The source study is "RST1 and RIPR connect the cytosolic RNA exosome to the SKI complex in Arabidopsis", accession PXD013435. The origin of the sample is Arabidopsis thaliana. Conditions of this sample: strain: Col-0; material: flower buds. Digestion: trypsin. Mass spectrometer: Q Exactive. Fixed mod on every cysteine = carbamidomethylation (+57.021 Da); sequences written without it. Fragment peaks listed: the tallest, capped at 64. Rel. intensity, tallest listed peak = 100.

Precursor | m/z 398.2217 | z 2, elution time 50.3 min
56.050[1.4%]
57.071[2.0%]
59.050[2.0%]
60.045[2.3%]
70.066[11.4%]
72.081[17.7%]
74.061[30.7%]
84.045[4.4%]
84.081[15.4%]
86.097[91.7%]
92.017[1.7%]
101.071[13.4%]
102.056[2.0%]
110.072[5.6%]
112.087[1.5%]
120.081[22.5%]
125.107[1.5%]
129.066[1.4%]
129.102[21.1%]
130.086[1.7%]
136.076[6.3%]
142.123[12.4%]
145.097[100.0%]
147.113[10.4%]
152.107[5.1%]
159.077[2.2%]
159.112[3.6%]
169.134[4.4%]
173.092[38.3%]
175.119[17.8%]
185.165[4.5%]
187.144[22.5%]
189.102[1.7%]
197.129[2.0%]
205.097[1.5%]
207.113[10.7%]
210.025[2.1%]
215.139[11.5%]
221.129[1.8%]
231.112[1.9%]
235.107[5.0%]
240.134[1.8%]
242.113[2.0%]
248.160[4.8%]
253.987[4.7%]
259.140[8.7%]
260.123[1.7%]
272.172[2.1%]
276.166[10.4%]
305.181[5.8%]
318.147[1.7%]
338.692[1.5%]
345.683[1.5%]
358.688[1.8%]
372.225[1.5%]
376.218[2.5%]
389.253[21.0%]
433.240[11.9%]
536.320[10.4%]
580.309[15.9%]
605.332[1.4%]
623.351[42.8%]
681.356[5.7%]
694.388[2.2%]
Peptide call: TASFITR
Probability correct: 0.99
PTMs: none; Theoretical neutral mass: 794.4287 Da; Bond coverage: 6 of 6; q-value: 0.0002; Order taken from the database: none
Fragment assignments:
56.050[1.4%] <n/a>
57.071[2.0%] <n/a>
59.050[2.0%] <n/a>
60.045[2.3%] <immonium S>
70.066[11.4%] <n/a>
72.081[17.7%] <n/a>
74.061[30.7%] <a1>
84.045[4.4%] <n/a>
84.081[15.4%] <n/a>
86.097[91.7%] <immonium L/I>
92.017[1.7%] <n/a>
101.071[13.4%] <n/a>
102.056[2.0%] <n/a>
110.072[5.6%] <n/a>
112.087[1.5%] <immonium R-NH3>
120.081[22.5%] <immonium F>
125.107[1.5%] <n/a>
129.066[1.4%] <n/a>
129.102[21.1%] <n/a>
130.086[1.7%] <n/a>
136.076[6.3%] <n/a>
142.123[12.4%] <n/a>
145.097[100.0%] <a2>
147.113[10.4%] <n/a>
152.107[5.1%] <n/a>
159.077[2.2%] <internal AS>
159.112[3.6%] <n/a>
169.134[4.4%] <n/a>
173.092[38.3%] <b2>
175.119[17.8%] <y1>
185.165[4.5%] <n/a>
187.144[22.5%] <internal IT-CO>
189.102[1.7%] <n/a>
197.129[2.0%] <internal IT-H2O>
205.097[1.5%] <n/a>
207.113[10.7%] <internal SF-CO>
210.025[2.1%] <n/a>
215.139[11.5%] <internal IT>
221.129[1.8%] <n/a>
231.112[1.9%] <n/a>
235.107[5.0%] <internal SF>
240.134[1.8%] <n/a>
242.113[2.0%] <b3-H2O>
248.160[4.8%] <n/a>
253.987[4.7%] <n/a>
259.140[8.7%] <y2-NH3>
260.123[1.7%] <b3>
272.172[2.1%] <n/a>
276.166[10.4%] <y2>
305.181[5.8%] <n/a>
318.147[1.7%] <n/a>
338.692[1.5%] <y6-H2O++>
345.683[1.5%] <n/a>
358.688[1.8%] <n/a>
372.225[1.5%] <y3-NH3>
376.218[2.5%] <n/a>
389.253[21.0%] <y3>
433.240[11.9%] <n/a>
536.320[10.4%] <y4>
580.309[15.9%] <n/a>
605.332[1.4%] <n/a>
623.351[42.8%] <y5>
681.356[5.7%] <n/a>
694.388[2.2%] <y6>